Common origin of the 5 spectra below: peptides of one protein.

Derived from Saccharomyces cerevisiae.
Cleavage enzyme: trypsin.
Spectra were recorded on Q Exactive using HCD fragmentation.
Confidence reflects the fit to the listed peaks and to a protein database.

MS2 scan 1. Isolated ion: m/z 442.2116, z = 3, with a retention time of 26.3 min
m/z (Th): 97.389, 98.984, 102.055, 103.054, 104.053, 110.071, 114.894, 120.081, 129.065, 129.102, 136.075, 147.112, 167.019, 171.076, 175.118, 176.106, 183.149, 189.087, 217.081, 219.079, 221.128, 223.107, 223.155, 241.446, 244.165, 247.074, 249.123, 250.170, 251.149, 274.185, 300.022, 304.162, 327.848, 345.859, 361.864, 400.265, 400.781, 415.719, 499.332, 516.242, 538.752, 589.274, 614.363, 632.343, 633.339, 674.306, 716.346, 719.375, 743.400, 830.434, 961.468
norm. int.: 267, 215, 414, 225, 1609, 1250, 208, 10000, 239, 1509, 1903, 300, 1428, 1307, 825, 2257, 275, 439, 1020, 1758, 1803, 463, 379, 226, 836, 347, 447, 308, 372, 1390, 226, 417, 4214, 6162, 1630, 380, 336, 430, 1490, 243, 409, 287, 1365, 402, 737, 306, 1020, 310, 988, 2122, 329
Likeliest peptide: FTDMSEDVRPK
Conf.: confident, 99%
Not ruled out: none found
Ions assigned: imm. E = 102.06; imm. M = 104.05; imm. F = 120.08; y1-18 = 129.10; y1 = 147.11; a2 = 221.13; y2 = 244.17; b2 = 249.12; y4^2+ = 250.17; y3 = 400.27; y7^2+ = 415.72; y4 = 499.33; y9^2+ = 538.75; y10^2+ = 589.27; y5 = 614.36; y6 = 743.40; y7 = 830.43; y8 = 961.47

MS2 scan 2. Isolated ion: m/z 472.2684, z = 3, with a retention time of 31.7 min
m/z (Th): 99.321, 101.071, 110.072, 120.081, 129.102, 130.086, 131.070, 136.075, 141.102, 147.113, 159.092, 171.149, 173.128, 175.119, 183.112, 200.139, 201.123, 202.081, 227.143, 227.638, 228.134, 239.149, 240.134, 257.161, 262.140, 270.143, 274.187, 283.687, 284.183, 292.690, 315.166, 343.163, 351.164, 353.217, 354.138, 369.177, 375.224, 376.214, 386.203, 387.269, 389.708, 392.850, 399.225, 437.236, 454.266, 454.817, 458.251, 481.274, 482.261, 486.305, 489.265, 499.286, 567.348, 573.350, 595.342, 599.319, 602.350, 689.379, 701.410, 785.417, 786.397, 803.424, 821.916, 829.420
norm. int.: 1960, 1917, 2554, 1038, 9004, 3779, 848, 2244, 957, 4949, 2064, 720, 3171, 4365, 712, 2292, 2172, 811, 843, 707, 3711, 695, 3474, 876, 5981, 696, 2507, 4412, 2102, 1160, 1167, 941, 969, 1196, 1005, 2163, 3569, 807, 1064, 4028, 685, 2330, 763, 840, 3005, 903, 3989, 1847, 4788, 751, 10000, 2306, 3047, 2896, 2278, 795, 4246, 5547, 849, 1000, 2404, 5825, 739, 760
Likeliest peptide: QKELINSLNLDK
Conf.: confident, 99%
Not ruled out: none found
Ions assigned: a1 = 101.07; b2-18^2+ = 120.08; y1-18 = 129.10; y1-17 = 130.09; y1 = 147.11; internal SL-28 = 173.13; internal SL-18 = 183.11; internal IN-28 = 200.14; internal SL = 201.12; internal NS = 202.08; internal IN = 228.13; b2-18 = 239.15; b2-17 = 240.13; b2 = 257.16; y2 = 262.14; internal INS = 315.17; internal NLD = 343.16; b3-17 = 369.18; y3 = 375.22; b3 = 386.20; b4-18 = 481.27; b4-17 = 482.26; y4 = 489.27; b4 = 499.29; b5-17 = 595.34; y5 = 602.35; y6 = 689.38; y7-18 = 785.42; y7-17 = 786.40; y7 = 803.42

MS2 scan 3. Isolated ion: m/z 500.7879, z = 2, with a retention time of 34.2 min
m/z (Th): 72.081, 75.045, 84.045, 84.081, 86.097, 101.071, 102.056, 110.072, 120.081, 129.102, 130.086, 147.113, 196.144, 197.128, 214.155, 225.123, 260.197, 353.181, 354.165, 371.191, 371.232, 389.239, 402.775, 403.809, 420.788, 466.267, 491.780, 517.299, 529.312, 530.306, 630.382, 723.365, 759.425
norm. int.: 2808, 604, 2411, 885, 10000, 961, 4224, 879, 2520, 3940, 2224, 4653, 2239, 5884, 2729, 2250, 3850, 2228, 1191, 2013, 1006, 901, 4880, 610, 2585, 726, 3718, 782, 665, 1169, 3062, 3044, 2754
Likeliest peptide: QLELQELK
Conf.: confident, 99%
Not ruled out: none found
Ions assigned: imm. E-18 = 84.05; imm. K-17 = 84.08; imm. L/I = 86.10; a1 = 101.07; imm. E = 102.06; y1-18 = 129.10; y1-17 = 130.09; y1 = 147.11; a2 = 214.16; b2-17 = 225.12; y2 = 260.20; b3-18 = 353.18; b3-17 = 354.17; b3 = 371.19; y3-18 = 371.23; y3 = 389.24; b4-18 = 466.27; precursor-18^2+ = 491.78; y4 = 517.30; y5 = 630.38; b6-18 = 723.37; y6 = 759.43

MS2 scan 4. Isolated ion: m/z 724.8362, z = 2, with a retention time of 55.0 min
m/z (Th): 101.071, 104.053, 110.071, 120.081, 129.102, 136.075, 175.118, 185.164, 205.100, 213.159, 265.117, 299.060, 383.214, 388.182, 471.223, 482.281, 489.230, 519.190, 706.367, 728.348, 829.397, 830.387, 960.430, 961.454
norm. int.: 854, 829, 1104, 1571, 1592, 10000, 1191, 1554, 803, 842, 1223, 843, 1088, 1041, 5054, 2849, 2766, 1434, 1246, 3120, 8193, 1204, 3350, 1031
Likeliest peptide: (-17.03)-QLYTMTMDVHAR
Conf.: confident, 99%
Not ruled out: none found
Ions assigned: imm. Q = 101.07; imm. M = 104.05; imm. H = 110.07; imm. Y = 136.08; y1 = 175.12; internal YT = 265.12; y3 = 383.21; b3 = 388.18; b4-18 = 471.22; y4 = 482.28; b4 = 489.23; y6 = 728.35; y7 = 829.40; y8 = 960.43

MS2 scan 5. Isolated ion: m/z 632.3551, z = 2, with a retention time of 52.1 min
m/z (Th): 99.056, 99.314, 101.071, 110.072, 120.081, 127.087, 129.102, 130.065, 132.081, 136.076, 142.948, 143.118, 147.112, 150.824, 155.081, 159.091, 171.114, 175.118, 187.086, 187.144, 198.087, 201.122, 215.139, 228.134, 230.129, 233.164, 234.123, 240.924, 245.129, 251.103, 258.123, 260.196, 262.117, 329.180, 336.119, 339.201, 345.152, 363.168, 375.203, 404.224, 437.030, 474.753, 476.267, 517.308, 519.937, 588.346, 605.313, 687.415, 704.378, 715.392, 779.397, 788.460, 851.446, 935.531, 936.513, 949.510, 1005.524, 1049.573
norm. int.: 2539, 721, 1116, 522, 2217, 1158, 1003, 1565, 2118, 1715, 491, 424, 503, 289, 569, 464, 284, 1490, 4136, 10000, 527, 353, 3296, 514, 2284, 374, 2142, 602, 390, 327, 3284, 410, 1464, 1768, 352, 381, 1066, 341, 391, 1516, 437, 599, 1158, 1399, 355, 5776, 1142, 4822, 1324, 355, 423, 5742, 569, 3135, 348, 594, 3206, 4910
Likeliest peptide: TLNFTVALTAGR
Conf.: confident, 99%
Not ruled out: none found
Ions assigned: imm. F = 120.08; internal VA-28 = 143.12; internal VA = 171.11; y1 = 175.12; a2 = 187.14; internal TV = 201.12; b2 = 215.14; internal LN = 228.13; internal NF-28 = 234.12; internal NF = 262.12; b3 = 329.18; internal NFT-18 = 345.15; internal NFT = 363.17; internal LNF = 375.20; y4 = 404.22; y5 = 517.31; y6 = 588.35; y7 = 687.42; y8 = 788.46; y9 = 935.53; y10 = 1049.57

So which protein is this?
RNA cytidine acetyltransferase (KRE33, P53914).

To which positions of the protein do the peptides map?
QLYTMTMDVHAR (160-171), QLELQELK (231-238), TLNFTVALTAGR (274-285), FTDMSEDVRPK (665-675), QKELINSLNLDK (983-994).

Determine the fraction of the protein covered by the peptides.
5% (55 of 1056 residues).